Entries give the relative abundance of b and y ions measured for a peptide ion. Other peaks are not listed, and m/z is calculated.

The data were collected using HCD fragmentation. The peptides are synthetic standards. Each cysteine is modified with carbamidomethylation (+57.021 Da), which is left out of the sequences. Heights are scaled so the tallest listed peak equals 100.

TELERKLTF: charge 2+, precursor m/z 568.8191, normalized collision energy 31
166.0863 64 y1
231.0975 86 b2
267.1339 83 y2
435.7558 42 b7^2
453.7740 56 y7^2
486.2797 49 b8^2
664.4141 37 y5
757.4203 52 b6
793.4567 32 y6
870.5043 49 b7
906.5407 100 y7

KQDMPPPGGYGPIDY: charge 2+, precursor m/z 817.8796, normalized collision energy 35
182.0812 100 y1
257.1608 22 b2
297.1081 72 y2
372.1878 33 b3
410.1922 8 y3
503.2282 78 b4
507.2449 56 y4
564.2664 28 y5
600.2810 33 b5
613.2872 10 b12^2
727.3427 9 b14^2
908.4294 35 b9
938.4254 31 y9
1035.4781 76 y10
1071.4928 35 b10
1128.5143 58 b11
1132.5310 53 y11

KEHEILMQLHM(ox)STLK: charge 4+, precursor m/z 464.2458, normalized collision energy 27
147.1128 28 y1
260.1969 4 y2
262.6268 15 b4^2
319.1689 22 b5^2
366.6891 13 y6^2
368.8562 4 y9^3
375.7109 20 b6^2
395.2037 21 b3
406.5509 9 y10^3
423.2311 4 y7^2
441.2311 9 b7^2
444.2456 75 y11^3
487.2598 16 y12^3
487.2604 16 y8^2
505.2604 11 b8^2
524.2463 34 b4
532.9460 4 y13^3
552.7806 85 y9^2
569.9567 7 b14^3
575.9603 13 y14^3
595.3120 20 y5
609.3227 100 y10^2
637.3304 21 b5
665.8647 16 y11^2
730.3860 8 y12^2
732.3709 25 y6
750.4145 4 b6
797.8895 8 b13^2
845.4550 18 y7
973.5135 7 y8

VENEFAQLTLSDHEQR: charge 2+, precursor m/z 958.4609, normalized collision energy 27
175.1190 5 y1
229.1183 6 b2
303.1775 27 y2
343.1612 12 b3
432.2201 10 y3
472.2038 18 b4
569.2791 40 y4
619.2722 11 b5
684.3060 23 y5
690.3093 10 b6
722.8626 9 y12^2
771.3380 48 y6
787.3839 7 y13^2
818.3679 12 b7
844.4053 39 y14^2
884.4221 44 y7
908.9266 19 y15^2
931.4520 19 b8
985.4697 100 y8
1098.5538 83 y9
1226.6124 81 y10
1297.6495 83 y11
1444.7179 29 y12